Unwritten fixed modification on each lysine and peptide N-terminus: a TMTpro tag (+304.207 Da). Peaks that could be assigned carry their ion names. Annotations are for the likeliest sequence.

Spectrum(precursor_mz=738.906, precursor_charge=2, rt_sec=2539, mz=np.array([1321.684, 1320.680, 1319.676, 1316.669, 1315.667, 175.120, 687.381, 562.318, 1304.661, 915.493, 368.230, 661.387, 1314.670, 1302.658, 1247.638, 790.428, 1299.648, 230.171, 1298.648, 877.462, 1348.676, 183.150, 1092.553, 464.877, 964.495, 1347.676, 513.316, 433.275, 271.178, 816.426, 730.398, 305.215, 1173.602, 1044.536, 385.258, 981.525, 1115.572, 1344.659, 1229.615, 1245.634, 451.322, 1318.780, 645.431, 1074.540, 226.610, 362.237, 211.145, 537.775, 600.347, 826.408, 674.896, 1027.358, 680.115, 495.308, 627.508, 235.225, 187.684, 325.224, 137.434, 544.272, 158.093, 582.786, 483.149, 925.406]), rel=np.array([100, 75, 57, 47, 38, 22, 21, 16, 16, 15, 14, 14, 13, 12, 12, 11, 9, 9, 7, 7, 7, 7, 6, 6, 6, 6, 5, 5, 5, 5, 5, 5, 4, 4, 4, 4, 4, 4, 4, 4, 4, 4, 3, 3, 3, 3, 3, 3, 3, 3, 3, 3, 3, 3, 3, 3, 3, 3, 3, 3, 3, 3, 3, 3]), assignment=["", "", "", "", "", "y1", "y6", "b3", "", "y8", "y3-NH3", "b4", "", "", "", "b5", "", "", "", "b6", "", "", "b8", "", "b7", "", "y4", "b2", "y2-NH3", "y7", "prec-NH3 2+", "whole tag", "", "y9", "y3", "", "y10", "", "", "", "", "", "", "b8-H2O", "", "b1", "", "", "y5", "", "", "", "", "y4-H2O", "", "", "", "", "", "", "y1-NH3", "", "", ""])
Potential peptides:
#1 GAEVESSQPLR (0.99)
Chemical formula: C56[13C]7H106N16[15N]2O22
Calculated monoisotopic mass: 1475.7905 Da
Intensity explained: 28%
Backbone bonds with an ion: 9 of 10
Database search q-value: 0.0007
Protein: Cation-independent mannose-6-phosphate receptor (Igf2r, Q07113)
Protein positions: 2418-2428
Organism: Mus musculus
Order not fixed by the main ion series: P9-L10

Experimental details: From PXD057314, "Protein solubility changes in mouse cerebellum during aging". Organism(s): Mus musculus. The protease here was trypsin. Fragmentation: HCD; instrument: Orbitrap Exploris 480.